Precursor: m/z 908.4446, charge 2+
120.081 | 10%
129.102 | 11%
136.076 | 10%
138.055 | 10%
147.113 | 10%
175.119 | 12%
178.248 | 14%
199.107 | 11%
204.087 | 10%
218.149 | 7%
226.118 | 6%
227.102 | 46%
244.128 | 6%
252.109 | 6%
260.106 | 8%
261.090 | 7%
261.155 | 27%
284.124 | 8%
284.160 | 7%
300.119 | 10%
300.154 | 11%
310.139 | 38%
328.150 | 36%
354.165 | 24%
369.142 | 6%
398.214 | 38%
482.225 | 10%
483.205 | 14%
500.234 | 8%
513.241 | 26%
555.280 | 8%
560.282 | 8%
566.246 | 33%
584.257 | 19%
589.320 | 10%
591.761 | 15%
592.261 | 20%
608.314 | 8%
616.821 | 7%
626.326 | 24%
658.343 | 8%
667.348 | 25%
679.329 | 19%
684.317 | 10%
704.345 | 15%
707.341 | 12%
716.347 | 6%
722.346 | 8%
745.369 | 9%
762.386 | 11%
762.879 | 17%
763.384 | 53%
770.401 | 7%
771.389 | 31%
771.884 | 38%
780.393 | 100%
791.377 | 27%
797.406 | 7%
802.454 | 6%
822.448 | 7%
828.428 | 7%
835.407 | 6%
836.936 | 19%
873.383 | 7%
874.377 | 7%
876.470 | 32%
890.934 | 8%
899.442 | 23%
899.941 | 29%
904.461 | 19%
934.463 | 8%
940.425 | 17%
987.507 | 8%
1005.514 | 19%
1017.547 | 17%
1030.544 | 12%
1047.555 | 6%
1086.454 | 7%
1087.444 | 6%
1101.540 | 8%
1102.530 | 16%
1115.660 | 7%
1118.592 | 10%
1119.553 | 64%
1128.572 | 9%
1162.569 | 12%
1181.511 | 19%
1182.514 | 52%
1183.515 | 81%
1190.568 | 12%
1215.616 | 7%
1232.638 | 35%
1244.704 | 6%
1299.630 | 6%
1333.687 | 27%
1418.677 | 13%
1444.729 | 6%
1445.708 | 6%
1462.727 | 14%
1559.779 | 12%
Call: [+27.9949]-DLPETLNELHLDHNK - strong, 90%
Modifications: formylation on the N-terminus
Chemical formula: C78H122N22O28
Theoretical neutral mass: 1814.8799 Da
Error: -2.9 ppm
Intensity explained: 64%
Bonds covered: 14 of 14
Organism: Homo sapiens
Precursor neutral mass: 1814.875 Da
Order not shown by the fragments: none
Assignments:
780.393	y13++
1119.553	y9
763.384	y6
227.102	internal PE
771.884	y13-NH3++
310.139	internal PET-H2O
398.214	y3
328.150	internal PET
1232.638	y10
566.246	b5-H2O
876.470	y7
771.389	y13-H2O++
899.941	parent-NH3++
1333.687	y11
261.155	y2
513.241	y4
667.348	y11++
354.165	b3
626.326	y5
899.442	parent-H2O++
836.936	y14++
679.329	b6-H2O
584.257	b5
1005.514	y8
940.425	b8
1102.530	y9-NH3
483.205	b4
1462.727	y12
1418.677	b12
1190.568	b10
1559.779	y13
1162.569	a10
199.107	internal PE-CO
129.102	y1-H2O
684.317	internal PETLNE
147.113	y1
745.369	y6-H2O
987.507	y8-H2O
1101.540	y9-H2O
658.343	y11-H2O++
560.282	y9++
608.314	y5-H2O
555.280	internal PETLN
1215.616	y10-NH3
828.428	y14-NH3++
616.821	y10++
252.109	internal HN
1444.729	y12-H2O
244.128	y2-NH3
1445.708	y12-NH3

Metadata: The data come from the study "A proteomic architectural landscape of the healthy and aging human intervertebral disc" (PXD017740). The sample under study is from Homo sapiens. Experimental condition: material: intervertebral disc; extract: 4M guanidine hydrochloride extract, tryptic peptides; fraction: high pH reversed-phase fraction 2. Proteins were proteolysed with trypsin. Peptides were fragmented with HCD and the spectra were recorded on Orbitrap Fusion Lumos.